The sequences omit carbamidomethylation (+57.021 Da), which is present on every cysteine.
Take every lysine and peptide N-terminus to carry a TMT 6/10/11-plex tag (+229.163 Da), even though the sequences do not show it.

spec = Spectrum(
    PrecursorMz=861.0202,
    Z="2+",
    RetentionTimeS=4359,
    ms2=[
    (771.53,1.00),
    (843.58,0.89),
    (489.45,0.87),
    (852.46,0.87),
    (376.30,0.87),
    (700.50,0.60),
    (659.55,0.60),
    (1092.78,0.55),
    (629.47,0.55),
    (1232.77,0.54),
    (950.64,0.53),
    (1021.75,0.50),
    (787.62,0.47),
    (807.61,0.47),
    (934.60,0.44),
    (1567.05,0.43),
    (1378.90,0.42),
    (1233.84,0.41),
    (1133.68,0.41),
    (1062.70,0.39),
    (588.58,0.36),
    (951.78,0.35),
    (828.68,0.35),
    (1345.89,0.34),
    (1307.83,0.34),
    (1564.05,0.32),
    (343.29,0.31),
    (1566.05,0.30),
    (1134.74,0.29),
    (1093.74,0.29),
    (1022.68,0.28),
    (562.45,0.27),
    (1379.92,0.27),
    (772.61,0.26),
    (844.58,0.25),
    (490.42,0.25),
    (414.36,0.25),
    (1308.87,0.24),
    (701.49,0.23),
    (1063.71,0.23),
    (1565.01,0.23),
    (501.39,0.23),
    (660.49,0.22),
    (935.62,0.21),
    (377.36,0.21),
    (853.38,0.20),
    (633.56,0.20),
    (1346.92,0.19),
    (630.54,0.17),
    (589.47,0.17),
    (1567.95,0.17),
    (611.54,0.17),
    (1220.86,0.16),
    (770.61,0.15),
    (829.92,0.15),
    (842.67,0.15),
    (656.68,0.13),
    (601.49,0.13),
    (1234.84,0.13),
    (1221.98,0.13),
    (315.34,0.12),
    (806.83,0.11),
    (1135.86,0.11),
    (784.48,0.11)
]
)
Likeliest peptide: LASQAAYQAVLK, high
PTMs: only the fixed ones; Molecular formula: C73[13C]8H135N17[15N]2O21; Calculated mass: 1720.0289 Da; Mass error: -1.8 ppm; Backbone bonds with an ion: 11 of 11; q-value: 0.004; Observed mass: 1720.026 Da; Termini: one end was not made by the enzyme
Matched peaks:
a1: 315.34
b1: 343.29
y1: 376.30
y1 iso1: 377.36
b2: 414.36
y2: 489.45
y2 iso1: 490.42
b3: 501.39
y3: 588.58
y3 iso1: 589.47
a4: 601.49
b4-H2O: 611.54
b4: 629.47
b4 iso1: 630.54
y4: 659.55
y4 iso1: 660.49
b5: 700.50
b5 iso1: 701.49
y5-NH3: 770.61
b6: 771.53
b6 iso1: 772.61
y5: 787.62
parent-H2O 2+: 852.46
b7: 934.60
b7 iso1: 935.62
y6: 950.64
y6 iso1: 951.78
y7: 1021.75
y7 iso1: 1022.68
b8: 1062.70
b8 iso1: 1063.71
y8: 1092.78
y8 iso1: 1093.74
b9: 1133.68
b9 iso1: 1134.74
y9: 1220.86
y9 iso1: 1221.98
b10: 1232.77
b10 iso1: 1233.84
y10: 1307.83
y10 iso1: 1308.87
b11: 1345.89
b11 iso1: 1346.92
y11: 1378.90
y11 iso1: 1379.92

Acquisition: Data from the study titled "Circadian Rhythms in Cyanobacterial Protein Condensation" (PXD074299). Origin (species): Synechococcus elongatus PCC 7942 = FACHB-805. Recorded for this sample: strain: PCC 7942; time: dusk; extract: soluble supernatant fraction. Protease used: trypsin. For these measurements the instrument was Orbitrap Fusion Lumos and fragmentation was done by CID. Fragment m/z values are accurate only to about 0.5.